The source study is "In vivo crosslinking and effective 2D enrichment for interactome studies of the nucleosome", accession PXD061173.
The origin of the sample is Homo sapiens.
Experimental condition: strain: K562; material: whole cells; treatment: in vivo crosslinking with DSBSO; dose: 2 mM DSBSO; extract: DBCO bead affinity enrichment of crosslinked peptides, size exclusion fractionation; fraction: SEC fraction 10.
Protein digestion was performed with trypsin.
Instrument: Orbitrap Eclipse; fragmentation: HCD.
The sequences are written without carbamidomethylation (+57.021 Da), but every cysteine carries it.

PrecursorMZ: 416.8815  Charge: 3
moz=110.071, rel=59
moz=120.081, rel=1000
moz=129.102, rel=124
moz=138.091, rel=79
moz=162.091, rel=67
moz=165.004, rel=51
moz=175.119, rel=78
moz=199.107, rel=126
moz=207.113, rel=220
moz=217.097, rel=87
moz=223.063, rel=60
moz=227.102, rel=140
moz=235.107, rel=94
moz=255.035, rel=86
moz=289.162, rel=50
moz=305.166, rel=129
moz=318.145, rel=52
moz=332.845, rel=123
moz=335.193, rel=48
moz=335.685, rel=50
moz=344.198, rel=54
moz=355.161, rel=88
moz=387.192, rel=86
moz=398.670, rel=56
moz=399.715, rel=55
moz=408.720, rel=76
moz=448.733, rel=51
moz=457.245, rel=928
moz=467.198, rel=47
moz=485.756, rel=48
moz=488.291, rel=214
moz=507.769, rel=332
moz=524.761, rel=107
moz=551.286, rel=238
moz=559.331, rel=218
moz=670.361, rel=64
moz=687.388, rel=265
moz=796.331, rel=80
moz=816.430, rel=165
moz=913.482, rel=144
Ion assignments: 175.119 y_1 +R; 289.162 y_2 +N; 488.291 y_4 +AK; 559.331 y_5 +A; 687.388 y_6 +Q; 344.198 y_6++; 816.430 y_7 +E; 408.720 y_7++; 913.482 y_8 +P; 457.245 y_8++; 305.166 y_8+++; 507.769 y_9++ +T; 551.286 y_10++ +S; 235.107 b_2 +FS; 670.361 y_6-NH3; 335.685 y_6-NH3++; 399.715 y_7-H2O++; 448.733 y_8-NH3++; 217.097 b_2-H2O; 318.145 b_3-H2O; 207.113 a_2; 199.107 int TP; 227.102 int PE; 355.161 int PEQ; 120.081 imm. F
Peptide candidates:
1. FSTPEQAAKNR (0.99)
Formula: C53H85N17O18 | Calculated monoisotopic mass: 1247.6258 Da | Precursor error: -2.5 ppm | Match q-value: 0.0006 | Protein: Heterogeneous nuclear ribonucleoprotein L (HNRNPL, P14866) | Species: Homo sapiens | Neutral mass: 1247.623 Da | Order not fixed by the main ion series: A8-K9